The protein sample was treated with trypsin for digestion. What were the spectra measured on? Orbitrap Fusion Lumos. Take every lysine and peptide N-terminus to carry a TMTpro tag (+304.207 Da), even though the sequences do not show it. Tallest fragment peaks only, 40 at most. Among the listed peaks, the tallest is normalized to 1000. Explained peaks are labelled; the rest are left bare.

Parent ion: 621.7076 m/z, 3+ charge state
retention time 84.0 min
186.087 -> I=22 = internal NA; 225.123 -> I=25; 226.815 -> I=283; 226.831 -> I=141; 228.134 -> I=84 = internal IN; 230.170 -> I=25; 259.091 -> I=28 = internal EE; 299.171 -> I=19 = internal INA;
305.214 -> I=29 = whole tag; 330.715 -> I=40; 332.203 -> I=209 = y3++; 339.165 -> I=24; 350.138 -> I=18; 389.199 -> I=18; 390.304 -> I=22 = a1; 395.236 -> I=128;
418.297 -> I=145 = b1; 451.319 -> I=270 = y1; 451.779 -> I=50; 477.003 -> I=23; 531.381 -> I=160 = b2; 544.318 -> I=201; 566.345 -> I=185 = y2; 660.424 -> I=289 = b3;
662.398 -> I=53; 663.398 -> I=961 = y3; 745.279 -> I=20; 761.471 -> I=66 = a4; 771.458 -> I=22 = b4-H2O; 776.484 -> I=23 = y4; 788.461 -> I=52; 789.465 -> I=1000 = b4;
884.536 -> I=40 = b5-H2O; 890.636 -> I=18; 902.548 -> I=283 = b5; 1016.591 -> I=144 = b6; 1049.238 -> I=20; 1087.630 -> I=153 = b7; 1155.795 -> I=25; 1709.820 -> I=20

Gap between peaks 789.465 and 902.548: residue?
Gap: 113.083 | Match: leucine or isoleucine (L/I) | Residue mass: 113.084

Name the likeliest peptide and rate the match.
LLEEINAIPDK (99%)

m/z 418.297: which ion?
The signal at m/z 418.297 is annotated b1: the first residue (L), charge 1+.

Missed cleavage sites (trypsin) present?
No site was missed.